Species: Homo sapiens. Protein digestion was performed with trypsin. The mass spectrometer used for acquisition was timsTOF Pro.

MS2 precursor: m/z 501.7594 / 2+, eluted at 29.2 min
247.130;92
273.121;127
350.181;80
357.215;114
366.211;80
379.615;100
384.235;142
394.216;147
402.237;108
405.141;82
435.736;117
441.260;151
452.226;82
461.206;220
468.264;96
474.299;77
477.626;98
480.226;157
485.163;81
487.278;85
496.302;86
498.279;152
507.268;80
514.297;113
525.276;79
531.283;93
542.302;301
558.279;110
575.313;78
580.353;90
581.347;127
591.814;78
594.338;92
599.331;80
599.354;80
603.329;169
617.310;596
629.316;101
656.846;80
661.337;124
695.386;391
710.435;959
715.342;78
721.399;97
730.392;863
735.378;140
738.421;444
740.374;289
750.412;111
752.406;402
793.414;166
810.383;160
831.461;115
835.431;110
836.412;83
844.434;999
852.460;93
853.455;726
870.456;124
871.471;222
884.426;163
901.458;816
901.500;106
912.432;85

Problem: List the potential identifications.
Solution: {"TGNIRPVDM": "99%"}

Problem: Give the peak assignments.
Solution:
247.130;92 none
273.121;127 b(3)
350.181;80 none
357.215;114 none
366.211;80 none
379.615;100 none
384.235;142 internal-NIR
394.216;147 none
402.237;108 none
405.141;82 none
435.736;117 none
441.260;151 internal-GNIR
452.226;82 none
461.206;220 y(4)
468.264;96 none
474.299;77 none
477.626;98 none
480.226;157 none
485.163;81 none
487.278;85 none
496.302;86 none
498.279;152 none
507.268;80 none
514.297;113 none
525.276;79 b(5)-NH3
531.283;93 none
542.302;301 b(5)
558.279;110 none
575.313;78 none
580.353;90 none
581.347;127 none
591.814;78 none
594.338;92 none
599.331;80 none
599.354;80 none
603.329;169 none
617.310;596 y(5)
629.316;101 none
656.846;80 none
661.337;124 none
695.386;391 none
710.435;959 a(7)
715.342;78 none
721.399;97 b(7)-NH3
730.392;863 y(6)
735.378;140 none
738.421;444 b(7)
740.374;289 none
750.412;111 none
752.406;402 none
793.414;166 none
810.383;160 none
831.461;115 none
835.431;110 b(8)-H2O
836.412;83 b(8)-NH3
844.434;999 y(7)
852.460;93 none
853.455;726 b(8)
870.456;124 none
871.471;222 none
884.426;163 y(8)-NH3
901.458;816 y(8)
901.500;106 none
912.432;85 none

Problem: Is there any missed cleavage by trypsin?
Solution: No site was missed.

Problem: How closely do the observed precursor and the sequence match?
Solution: The expected m/z is 501.7555, making the error +7.8 ppm.

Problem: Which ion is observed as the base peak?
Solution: m/z 844.434 represents y(7), namely the last 7 residues (NIRPVDM), charge 1+.